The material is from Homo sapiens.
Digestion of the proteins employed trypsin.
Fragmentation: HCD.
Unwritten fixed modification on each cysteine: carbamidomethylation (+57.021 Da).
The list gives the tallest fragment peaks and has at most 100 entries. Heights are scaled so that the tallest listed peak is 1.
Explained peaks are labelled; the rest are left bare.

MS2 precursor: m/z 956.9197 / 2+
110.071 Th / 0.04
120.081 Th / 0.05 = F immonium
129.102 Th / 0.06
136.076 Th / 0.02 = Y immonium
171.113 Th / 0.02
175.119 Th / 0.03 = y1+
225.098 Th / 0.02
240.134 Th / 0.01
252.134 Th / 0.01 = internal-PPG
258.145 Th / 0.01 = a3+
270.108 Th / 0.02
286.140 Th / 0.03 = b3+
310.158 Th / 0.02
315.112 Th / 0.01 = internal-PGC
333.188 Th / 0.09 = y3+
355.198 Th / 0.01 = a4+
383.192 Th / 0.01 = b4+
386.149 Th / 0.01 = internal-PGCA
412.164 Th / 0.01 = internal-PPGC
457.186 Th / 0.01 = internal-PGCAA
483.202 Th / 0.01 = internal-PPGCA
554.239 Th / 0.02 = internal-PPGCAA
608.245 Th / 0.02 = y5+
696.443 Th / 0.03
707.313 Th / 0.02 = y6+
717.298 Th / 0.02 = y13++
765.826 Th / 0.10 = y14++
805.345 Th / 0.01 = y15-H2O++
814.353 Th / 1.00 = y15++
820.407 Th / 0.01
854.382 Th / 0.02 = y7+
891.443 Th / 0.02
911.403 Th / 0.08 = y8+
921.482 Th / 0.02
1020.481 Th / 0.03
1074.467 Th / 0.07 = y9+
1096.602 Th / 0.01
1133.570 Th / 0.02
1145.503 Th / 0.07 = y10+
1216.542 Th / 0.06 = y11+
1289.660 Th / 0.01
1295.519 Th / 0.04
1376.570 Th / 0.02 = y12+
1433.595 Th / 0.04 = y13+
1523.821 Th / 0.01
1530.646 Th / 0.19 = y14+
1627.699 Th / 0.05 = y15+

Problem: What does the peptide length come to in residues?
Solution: Number of residues: 18.

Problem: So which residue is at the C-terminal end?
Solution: Arginine (R).

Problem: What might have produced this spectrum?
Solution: GDIPPGCAAYGFVCDGTR, 99%

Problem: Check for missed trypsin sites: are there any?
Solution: No site was missed.

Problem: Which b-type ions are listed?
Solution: b3 and b4.

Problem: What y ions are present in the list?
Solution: y1, y3, y5, y6, y7, y8, y9, y10, y11, y12, y13, y14 and y15.

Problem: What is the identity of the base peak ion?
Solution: What appears at m/z 814.353 is y15++, namely the last 15 residues (PPGCAAYGFVCDGTR), charge 2+.